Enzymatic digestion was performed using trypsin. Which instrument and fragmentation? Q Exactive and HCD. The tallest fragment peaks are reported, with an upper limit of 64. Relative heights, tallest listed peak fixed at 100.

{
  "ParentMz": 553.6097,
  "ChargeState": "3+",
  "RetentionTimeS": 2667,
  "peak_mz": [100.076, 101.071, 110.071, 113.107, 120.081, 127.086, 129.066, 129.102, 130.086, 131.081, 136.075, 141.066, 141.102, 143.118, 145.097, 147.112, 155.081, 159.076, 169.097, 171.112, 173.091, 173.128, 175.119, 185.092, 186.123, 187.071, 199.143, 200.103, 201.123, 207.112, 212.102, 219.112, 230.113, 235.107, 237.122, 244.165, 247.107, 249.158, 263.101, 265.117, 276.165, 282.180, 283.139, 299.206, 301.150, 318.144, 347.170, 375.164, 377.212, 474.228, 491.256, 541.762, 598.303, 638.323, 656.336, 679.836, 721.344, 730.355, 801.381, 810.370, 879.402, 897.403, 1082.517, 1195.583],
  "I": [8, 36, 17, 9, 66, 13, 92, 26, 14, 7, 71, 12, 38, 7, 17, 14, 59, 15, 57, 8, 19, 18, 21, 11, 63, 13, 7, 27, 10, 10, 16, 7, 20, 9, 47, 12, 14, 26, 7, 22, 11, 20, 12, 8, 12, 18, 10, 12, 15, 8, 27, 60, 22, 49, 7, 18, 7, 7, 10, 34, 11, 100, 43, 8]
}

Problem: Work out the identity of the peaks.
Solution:
mz,ion
175.119,y1 +R
276.165,y2 +T
377.212,y3 +T
491.256,y4 +N
638.323,y5 +F
810.370,y7 +GD
897.403,y8 +S
1082.517,y9 +K(cam)
541.762,y9++
598.303,y10++ +I
679.836,y11++ +Y
730.355,y12++ +T
129.066,b2 +AG
200.103,b3 +A
301.150,b4 +T
474.228,y4-NH3
283.139,b4-H2O
101.071,a2
145.097,int. AT-CO
155.081,int. AT-H2O
173.091,int. AT
212.102,int. GAT-H2O
230.113,int. GAT
235.107,int. DF-CO
237.122,int. TY-CO
247.107,int. TY-H2O
263.101,int. DF
265.117,int. TY
299.206,int. IK(cam)
120.081,imm. F
136.075,imm. Y

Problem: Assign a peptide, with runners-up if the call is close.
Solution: AGATYIK(cam)SGDFNTTR
Posterior probability: 0.90

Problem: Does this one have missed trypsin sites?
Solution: Zero missed sites.

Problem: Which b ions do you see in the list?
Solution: b2, b3 and b4.

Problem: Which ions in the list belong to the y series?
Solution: y1, y2, y3, y4, y5, y7, y8, y9, y10, y11 and y12.

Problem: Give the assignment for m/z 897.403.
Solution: That peak, m/z 897.403, is y8: the last 8 residues (SGDFNTTR), charge 1+.